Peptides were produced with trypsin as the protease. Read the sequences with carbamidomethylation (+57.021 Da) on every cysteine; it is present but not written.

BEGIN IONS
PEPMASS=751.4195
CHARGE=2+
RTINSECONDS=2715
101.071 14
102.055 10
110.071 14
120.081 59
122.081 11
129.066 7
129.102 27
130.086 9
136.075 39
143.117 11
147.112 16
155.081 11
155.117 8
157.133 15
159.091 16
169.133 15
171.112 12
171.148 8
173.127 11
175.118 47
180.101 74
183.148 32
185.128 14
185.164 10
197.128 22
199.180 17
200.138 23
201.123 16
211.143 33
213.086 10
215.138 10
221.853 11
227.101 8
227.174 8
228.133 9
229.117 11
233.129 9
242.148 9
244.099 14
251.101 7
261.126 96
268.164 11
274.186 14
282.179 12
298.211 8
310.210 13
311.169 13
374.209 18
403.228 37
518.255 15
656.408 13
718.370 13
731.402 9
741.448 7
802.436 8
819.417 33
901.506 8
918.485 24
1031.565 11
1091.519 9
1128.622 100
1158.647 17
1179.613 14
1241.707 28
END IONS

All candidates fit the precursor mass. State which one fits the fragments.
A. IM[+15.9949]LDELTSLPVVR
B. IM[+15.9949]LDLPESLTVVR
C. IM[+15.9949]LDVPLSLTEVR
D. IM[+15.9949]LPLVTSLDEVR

(D)
Matched b and y fragment ions: 6 for A, 6 for B, 7 for C and 12 for D.

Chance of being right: 0.99
Labelled peaks:
1128.622 → y(10)
261.126 → b(2)
175.118 → y(1)
403.228 → y(3)
819.417 → y(7)
1241.707 → y(11)
918.485 → y(8)
197.128 → b(2)-CH4SO
374.209 → b(3)
518.255 → y(4)
274.186 → y(2)
718.370 → y(6)
310.210 → b(3)-CH4SO
1031.565 → y(9)
102.055 → imm E
233.129 → a(2)